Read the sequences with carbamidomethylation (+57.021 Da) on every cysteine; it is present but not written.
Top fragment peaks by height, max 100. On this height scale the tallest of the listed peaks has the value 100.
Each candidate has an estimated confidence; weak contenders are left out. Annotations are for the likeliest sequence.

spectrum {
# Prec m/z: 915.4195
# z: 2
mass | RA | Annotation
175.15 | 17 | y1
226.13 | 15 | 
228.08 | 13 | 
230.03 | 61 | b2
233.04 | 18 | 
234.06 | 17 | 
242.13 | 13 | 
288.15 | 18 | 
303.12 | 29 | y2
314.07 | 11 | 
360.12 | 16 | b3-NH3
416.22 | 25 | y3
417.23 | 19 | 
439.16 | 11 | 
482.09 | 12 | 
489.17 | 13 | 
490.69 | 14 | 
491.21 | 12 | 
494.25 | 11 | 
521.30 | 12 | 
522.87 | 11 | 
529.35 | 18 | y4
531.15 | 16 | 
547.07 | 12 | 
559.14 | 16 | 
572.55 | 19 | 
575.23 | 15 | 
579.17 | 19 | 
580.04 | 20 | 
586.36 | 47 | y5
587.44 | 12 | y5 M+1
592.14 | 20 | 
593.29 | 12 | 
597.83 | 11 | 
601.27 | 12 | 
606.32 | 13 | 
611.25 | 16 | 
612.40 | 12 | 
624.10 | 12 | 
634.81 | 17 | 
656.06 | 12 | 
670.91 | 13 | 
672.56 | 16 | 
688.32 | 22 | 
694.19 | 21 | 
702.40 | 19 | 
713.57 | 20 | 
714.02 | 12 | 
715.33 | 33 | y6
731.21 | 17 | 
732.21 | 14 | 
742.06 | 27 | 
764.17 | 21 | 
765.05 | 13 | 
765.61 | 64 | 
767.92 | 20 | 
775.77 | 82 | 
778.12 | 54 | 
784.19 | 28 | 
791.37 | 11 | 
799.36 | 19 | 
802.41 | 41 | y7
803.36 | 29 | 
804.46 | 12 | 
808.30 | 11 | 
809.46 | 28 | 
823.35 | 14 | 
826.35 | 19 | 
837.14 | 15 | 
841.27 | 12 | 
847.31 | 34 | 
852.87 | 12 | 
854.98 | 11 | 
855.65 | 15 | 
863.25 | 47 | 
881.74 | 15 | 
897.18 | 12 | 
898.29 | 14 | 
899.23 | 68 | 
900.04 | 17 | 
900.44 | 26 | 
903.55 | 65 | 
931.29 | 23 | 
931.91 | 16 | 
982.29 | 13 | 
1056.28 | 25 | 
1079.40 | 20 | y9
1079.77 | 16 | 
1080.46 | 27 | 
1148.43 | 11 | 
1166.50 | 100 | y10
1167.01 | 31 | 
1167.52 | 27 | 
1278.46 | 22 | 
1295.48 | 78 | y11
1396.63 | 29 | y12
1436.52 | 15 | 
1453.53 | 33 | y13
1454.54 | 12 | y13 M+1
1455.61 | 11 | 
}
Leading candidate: DNFGTESYNSEGLIQR
Est. probability: 99%
Modifications: none
Formula: C77H116N22O30
Precursor mass error: +0.9 ppm
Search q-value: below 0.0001
Protein match: Delta-aminolevulinic acid dehydratase (Tery_4608, Q10VZ2)
Organism: Trichodesmium erythraeum
Residues the ladder does not order: D1-N2, Y8-N9

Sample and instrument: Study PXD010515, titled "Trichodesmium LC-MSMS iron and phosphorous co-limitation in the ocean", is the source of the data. Organism of origin: Trichodesmium erythraeum IMS101. Conditions of this sample: strain: IMS101. Proteins were subjected to digestion with trypsin. Spectra from Orbitrap Fusion. The fragment scans are low resolution (about ±0.5 m/z).